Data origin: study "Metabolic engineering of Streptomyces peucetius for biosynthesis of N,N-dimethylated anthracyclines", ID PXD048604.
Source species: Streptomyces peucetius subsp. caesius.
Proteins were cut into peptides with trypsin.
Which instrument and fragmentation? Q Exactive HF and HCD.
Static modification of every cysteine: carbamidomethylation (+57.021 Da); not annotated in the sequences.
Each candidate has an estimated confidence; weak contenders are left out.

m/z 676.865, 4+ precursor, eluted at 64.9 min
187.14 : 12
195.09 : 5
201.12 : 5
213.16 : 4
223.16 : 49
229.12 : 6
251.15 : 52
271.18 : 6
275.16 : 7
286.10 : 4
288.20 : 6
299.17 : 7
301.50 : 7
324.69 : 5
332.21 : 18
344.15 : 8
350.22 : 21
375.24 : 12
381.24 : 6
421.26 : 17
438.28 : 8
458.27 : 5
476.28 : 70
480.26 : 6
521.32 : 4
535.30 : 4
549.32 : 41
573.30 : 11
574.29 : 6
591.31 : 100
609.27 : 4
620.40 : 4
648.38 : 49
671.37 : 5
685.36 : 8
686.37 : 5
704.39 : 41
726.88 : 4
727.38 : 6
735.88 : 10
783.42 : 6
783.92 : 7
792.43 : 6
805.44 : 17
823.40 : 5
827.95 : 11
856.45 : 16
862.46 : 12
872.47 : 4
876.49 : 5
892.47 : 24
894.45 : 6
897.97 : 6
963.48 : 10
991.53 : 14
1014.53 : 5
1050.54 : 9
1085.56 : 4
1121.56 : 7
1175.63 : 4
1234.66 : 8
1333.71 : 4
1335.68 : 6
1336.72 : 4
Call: HIVAQVIDDIAGHTLASASTLDTSIR
Reliability: confident, 99%
Formula: C116H194N34O40 | Monoisotopic mass: 2703.4192 Da | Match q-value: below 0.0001 | Neutral mass: 2703.431 Da | Order not shown by the fragments: I10-A11, G12-H13, S17-A18, I25-R26
Ion assignments:
int. GH: 195.09
int. SI: 201.12
int. IV: 213.16
a2: 223.16
int. ID: 229.12
b2: 251.15
y2-NH3: 271.18
b5^2: 275.16
y2: 288.20
int. VAQ: 299.17
b6^2: 324.69
b3-H2O: 332.21
int. IDD: 344.15
b3: 350.22
y3: 375.24
b7^2: 381.24
b4: 421.26
y4-H2O: 458.27
y4: 476.28
a5: 521.32
b5: 549.32
y5-H2O: 573.30
y5-NH3: 574.29
y5: 591.31
b6: 648.38
b13^2: 685.36
y6-H2O: 686.37
y6: 704.39
b14-H2O^2: 726.88
b14-NH3^2: 727.38
b14^2: 735.88
b15-H2O^2: 783.42
b15-NH3^2: 783.92
b15^2: 792.43
y7: 805.44
b16^2: 827.95
y25^3: 856.45
b17-H2O^2: 862.46
b8: 876.49
y8: 892.47
b18-H2O^2: 897.97
y19-H2O^2: 963.48
b9: 991.53
y10: 1050.54
y11: 1121.56
b11: 1175.63
y12: 1234.66